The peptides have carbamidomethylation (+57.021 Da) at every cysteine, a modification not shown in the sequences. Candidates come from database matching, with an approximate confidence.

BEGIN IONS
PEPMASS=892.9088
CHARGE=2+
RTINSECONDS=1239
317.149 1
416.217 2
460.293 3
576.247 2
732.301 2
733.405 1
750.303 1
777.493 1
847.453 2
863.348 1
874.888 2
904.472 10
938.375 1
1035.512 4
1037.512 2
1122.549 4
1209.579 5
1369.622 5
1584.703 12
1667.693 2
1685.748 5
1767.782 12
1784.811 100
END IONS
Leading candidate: VTSGACSSMGNCLAITR
Posterior probability: 0.99
Alternative assignments: none in contention
Chemical formula: C69H121N23O26S3
Share of listed intensity explained: 89%
Backbone bonds with an ion: 10 of 16
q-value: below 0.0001
Neutral mass: 1783.803 Da
Order taken from the database: S3-A5, C12-L13, A14-R17
Fragment matches: {"p": 1784.811, "y15": 1584.703, "y8": 904.472, "y16": 1685.748, "y12": 1369.622, "y11": 1209.579, "y9": 1035.512, "y10": 1122.549, "y4": 460.293, "b5": 416.217, "y7": 847.453, "b6": 576.247, "b8-18": 732.301, "y6": 733.405, "int TSGA": 317.149, "b9-18": 863.348, "b10": 938.375}

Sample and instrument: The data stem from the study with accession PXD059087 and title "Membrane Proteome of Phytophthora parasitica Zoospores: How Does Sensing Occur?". This one is from Phytophthora nicotianae. The sample: material: zoospore flagella membrane fraction; time: zoospore stage; medium: V8 liquid medium, then 2% water agar for 7 days, zoospores released in water; extract: membrane-enriched (Mem-PER), SDS-PAGE gel band in-gel tryptic digest. Protease used: trypsin. Analysis was carried out on timsTOF Pro.